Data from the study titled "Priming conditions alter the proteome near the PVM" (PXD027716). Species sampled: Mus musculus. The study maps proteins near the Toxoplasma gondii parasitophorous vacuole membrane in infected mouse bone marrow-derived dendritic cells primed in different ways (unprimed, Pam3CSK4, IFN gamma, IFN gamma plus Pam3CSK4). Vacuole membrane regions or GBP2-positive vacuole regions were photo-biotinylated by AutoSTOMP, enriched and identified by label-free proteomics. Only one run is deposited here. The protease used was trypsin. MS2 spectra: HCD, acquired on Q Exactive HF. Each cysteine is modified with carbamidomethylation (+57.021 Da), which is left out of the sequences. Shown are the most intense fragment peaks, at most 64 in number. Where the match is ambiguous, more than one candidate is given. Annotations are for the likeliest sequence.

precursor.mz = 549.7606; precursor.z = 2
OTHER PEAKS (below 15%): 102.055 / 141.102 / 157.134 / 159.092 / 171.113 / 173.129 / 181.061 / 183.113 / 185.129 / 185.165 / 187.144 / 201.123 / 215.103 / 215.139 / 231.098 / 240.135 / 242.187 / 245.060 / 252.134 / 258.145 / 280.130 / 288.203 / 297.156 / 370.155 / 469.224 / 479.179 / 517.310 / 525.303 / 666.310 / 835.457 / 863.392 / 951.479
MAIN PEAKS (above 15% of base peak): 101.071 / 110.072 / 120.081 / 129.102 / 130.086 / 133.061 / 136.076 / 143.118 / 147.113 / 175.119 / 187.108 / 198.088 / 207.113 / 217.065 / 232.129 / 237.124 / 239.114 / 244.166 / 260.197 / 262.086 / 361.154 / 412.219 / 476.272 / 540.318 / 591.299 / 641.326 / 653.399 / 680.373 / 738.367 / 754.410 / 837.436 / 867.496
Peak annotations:
* 120.081 = imm. F
* 129.102 = y1-H2O
* 130.086 = y1-NH3
* 147.113 = y1
* 198.088 = b2-CH4SO
* 242.187 = y2-H2O
* 245.060 = b2-NH3
* 260.197 = y2
* 262.086 = b2
* 297.156 = b3-CH4SO
* 361.154 = b3
* 476.272 = y4
* 479.179 = FDTD internal
* 591.299 = y5
* 738.367 = y6
* 837.436 = y7
* 951.479 = y8
Ranking:
1) M[Oxidation]NVFDTDLK (confidence 0.99)
Modified residues: oxidation on M1
Formula: C47H75N11O17S
Calculated mass: 1097.5063 Da
Backbone bonds with an ion: 7 of 8
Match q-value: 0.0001
Taxon: Mus musculus